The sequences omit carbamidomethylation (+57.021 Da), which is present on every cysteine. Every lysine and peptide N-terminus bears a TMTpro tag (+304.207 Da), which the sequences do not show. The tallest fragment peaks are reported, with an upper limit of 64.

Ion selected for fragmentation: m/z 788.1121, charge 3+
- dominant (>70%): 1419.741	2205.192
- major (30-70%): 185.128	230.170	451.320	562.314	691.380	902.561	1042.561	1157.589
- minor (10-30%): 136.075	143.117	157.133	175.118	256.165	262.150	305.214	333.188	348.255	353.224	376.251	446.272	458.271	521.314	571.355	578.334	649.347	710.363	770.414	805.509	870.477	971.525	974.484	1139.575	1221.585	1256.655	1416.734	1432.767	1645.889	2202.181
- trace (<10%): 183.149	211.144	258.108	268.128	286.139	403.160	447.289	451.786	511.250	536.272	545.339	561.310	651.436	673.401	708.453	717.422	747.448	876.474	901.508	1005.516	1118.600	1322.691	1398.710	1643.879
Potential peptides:
1. AADSGERPLATSPPGTVK: 99%
Chemical formula: C90[13C]14H174N24[15N]4O33; Monoisotopic mass: 2361.3149 Da; Precursor error: -0.2 ppm; Cleavages seen: 9 of 17; Source protein: Protein Wiz (Wiz, O88286); Position in protein: 1539-1556; Taxon: Mus musculus; Observed mass: 2361.314 Da; Order taken from the database: G5-S12, T16-V17
Ions assigned: {"y1": 451.320, "y3": 651.436, "y4": 708.453, "y5": 805.509, "y6": 902.561, "y6++": 451.786, "b1": 376.251, "b2": 447.289, "b3": 562.314, "b4": 649.347, "b7-NH3": 974.484, "b8-NH3++": 536.272, "b13-H2O++": 770.414, "a1": 348.255, "internal TSP-H2O": 268.128, "internal TSP": 286.139, "cleaved tag": 305.214}

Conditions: The sample was taken from Mus musculus. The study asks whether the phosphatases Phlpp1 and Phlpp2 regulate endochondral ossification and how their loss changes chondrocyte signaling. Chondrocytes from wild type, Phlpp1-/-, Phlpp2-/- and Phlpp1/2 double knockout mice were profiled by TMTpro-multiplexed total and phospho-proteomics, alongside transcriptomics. Conditions of this sample: material: chondrocytes; extract: total protein (unenriched); fraction: 02. Cleaved with trypsin. Data acquired on Orbitrap Fusion Lumos.